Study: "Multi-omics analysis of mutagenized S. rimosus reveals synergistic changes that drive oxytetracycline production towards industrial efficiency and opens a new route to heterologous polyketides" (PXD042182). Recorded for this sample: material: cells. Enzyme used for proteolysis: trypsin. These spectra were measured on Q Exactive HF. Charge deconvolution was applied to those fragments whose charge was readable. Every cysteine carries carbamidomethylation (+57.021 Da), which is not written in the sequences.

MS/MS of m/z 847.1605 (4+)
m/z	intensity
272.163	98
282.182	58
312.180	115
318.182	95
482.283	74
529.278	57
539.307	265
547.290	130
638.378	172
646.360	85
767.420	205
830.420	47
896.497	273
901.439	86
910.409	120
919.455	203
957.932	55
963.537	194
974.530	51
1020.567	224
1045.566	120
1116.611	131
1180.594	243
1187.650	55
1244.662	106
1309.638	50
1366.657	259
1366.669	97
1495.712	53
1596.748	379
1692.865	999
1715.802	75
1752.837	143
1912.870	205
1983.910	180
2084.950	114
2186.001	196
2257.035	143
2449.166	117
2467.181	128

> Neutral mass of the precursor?
Mass (neutral) 3384.613 Da, computed as (m/z − 1.00728) × 4.

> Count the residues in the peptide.
The peptide has 34 residues.

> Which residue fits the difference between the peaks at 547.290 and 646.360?
Spacing 99.070 -> valine (V), residue mass 99.068.

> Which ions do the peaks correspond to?
| m/z | ion |
|---|---|
| 312.18 | y2 |
| 482.28 | y4 |
| 539.31 | y5 |
| 638.38 | y6 |
| 767.42 | y7 |
| 963.54 | y9 |
| 1020.57 | y10 |
| 1180.59 | y11 |
| 1309.64 | y12 |
| 1366.66 | y13 |
| 1495.71 | y14 |
| 1596.75 | y15 |
| 1752.84 | y17 |
| 1912.87 | y18 |
| 1983.91 | y19 |
| 2084.95 | y20 |
| 2186.00 | y21 |
| 2257.04 | y22 |
| 2467.18 | y24 |
| 318.18 | b3 |
| 547.29 | b6 |
| 646.36 | b7 |
| 919.46 | b10 |
| 2449.17 | y24-H2O |
| 529.28 | b6-H2O |
| 901.44 | b10-H2O |
| 282.18 | internal APL |

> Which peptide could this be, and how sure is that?
VAFASAVSDAPLATTACGVTEGECGPVEVGAVHR
Posterior probability: 99%
Also possible: none found

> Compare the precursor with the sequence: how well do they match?
Using the theoretical m/z of 847.1592, one obtains an error of +1.5 ppm.

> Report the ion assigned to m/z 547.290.
The peak at m/z 547.290 belongs to b6, i.e. the first 6 residues (VAFASA), charge 1+.